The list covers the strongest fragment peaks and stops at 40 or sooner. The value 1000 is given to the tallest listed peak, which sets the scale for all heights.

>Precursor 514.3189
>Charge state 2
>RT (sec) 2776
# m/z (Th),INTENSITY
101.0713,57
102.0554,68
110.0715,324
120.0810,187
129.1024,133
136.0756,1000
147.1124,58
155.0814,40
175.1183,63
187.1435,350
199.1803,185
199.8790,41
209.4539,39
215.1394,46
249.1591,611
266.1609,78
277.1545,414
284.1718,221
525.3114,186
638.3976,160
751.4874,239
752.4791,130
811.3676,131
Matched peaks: [(147.1124, "y1 +K"), (284.1718, "y2 +H"), (525.3114, "y5 +GAI"), (638.3976, "y6 +L"), (751.4874, "y7 +L"), (277.1545, "b2 +YL"), (129.1024, "y1-H2O"), (266.1609, "y2-H2O"), (249.1591, "a2"), (110.0715, "Imm-H"), (136.0756, "Imm-Y")]
Sequence: YLLLGAIHK - near certain
Calculated mass: 1026.6226 Da
Bond coverage: 5 of 8
Protein: Tetratricopeptide repeat protein 39C (TTC39C, Q8N584)
Location: 488-496
Observed mass: 1026.623 Da
Residues the ladder does not order: Y1-L2, G5-I7

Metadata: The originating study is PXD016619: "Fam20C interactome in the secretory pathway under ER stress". Organism: Homo sapiens. The sample: strain: HepG2; material: cells; genotype: FLAG-tagged Fam20C overexpression; extract: anti-FLAG immunoprecipitation, in-gel digest. enzyme=trypsin. Peptides were fragmented with HCD and the spectra were recorded on Q Exactive.